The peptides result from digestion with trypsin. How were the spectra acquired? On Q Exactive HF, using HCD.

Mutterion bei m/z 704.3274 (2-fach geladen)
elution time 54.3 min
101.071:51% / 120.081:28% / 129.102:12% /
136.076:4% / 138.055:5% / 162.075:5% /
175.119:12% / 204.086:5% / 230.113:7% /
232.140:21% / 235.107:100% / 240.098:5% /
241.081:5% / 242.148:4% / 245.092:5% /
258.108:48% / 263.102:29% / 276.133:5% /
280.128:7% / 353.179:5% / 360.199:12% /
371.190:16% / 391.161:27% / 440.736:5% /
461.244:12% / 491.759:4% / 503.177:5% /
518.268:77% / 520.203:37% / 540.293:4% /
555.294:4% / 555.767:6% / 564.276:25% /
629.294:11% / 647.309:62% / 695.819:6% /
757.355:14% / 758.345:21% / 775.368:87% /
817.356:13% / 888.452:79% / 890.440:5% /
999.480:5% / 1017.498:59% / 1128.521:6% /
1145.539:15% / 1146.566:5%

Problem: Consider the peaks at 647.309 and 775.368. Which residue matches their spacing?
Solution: They sit 128.059 apart, and that matches glutamine (Q) (residue mass 128.059).

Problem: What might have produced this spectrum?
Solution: DFQELQEGTQGR (secure)

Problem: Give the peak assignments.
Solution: 175.119 is y1+, 232.140 is y2+, 360.199 is y3+, 461.244 is y4+, 518.268 is y5+, 647.309 is y6+, 775.368 is y7+, 888.452 is y8+, 1017.498 is y9+, 263.102 is b2+, 391.161 is b3+, 520.203 is b4+, 629.294 is y6-H2O+, 757.355 is y7-H2O+, 758.345 is y7-NH3+, 999.480 is y9-H2O+, 1128.521 is y10-NH3+, 564.276 is y10-H2O++, 245.092 is b2-H2O+, 503.177 is b4-NH3+, 235.107 is a2+, 695.819 is p-NH3++, 230.113 is internal-TQ, 240.098 is internal-QE-H2O, 242.148 is internal-LQ, 258.108 is internal-QE, 276.133 is internal-FQ, 353.179 is internal-QEL-H2O, 371.190 is internal-QEL, 101.071 is imm(Q), 120.081 is imm(F)

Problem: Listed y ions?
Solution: y1, y2, y3, y4, y5, y6, y7, y8 and y9.

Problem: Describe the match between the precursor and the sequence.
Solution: The computed m/z is 704.3286; the error is therefore -1.7 ppm.

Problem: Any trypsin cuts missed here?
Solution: No missed cleavages.